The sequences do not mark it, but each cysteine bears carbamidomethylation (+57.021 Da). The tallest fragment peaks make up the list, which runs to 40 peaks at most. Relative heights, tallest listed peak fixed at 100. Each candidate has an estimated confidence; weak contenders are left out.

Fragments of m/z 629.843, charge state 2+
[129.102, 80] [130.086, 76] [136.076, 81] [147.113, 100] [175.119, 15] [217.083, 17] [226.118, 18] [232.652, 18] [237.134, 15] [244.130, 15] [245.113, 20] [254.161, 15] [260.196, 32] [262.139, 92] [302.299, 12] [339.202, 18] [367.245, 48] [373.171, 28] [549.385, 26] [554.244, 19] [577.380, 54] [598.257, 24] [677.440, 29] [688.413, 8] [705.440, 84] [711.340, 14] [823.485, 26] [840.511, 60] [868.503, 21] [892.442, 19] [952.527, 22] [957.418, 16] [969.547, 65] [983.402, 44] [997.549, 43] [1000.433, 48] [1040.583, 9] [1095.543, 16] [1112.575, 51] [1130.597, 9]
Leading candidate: RPLPLQYEDK
Estimated confidence: confident
Not ruled out: none
Mods: none
Elemental formula: C57H91N15O17
Calculated monoisotopic mass: 1257.6717 Da
Explained intensity: 75%
Species: Mus musculus
Termini: one end was not made by the enzyme
Order taken from the database: R1-P2, P4-L5
Fragment matches:
[129.102, 80][y1-H2O] [130.086, 76][y1-NH3] [136.076, 81][imm. Y] [147.113, 100][y1] [175.119, 15][unknown] [217.083, 17][unknown] [226.118, 18][unknown] [232.652, 18][unknown] [237.134, 15][b2-NH3] [244.130, 15][y2-H2O] [245.113, 20][y2-NH3] [254.161, 15][b2] [260.196, 32][unknown] [262.139, 92][y2] [302.299, 12][unknown] [339.202, 18][int PLQ] [367.245, 48][b3] [373.171, 28][y3-H2O] [549.385, 26][a5] [554.244, 19][y4] [577.380, 54][b5] [598.257, 24][unknown] [677.440, 29][unknown] [688.413, 8][b6-NH3] [705.440, 84][b6] [711.340, 14][unknown] [823.485, 26][unknown] [840.511, 60][a7] [868.503, 21][b7] [892.442, 19][y7] [952.527, 22][unknown] [957.418, 16][unknown] [969.547, 65][a8] [983.402, 44][unknown] [997.549, 43][b8] [1000.433, 48][unknown] [1040.583, 9][unknown] [1095.543, 16][b9-NH3] [1112.575, 51][b9] [1130.597, 9][unknown]

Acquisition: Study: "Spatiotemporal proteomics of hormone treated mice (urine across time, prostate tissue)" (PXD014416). Organism of origin: Mus musculus. Conditions of this sample: material: urine; treatment: untreated (before hormone pellet); time: 0 weeks. Proteins were subjected to digestion with trypsin. The measurements used Q Exactive as the mass spectrometer and HCD for fragmentation.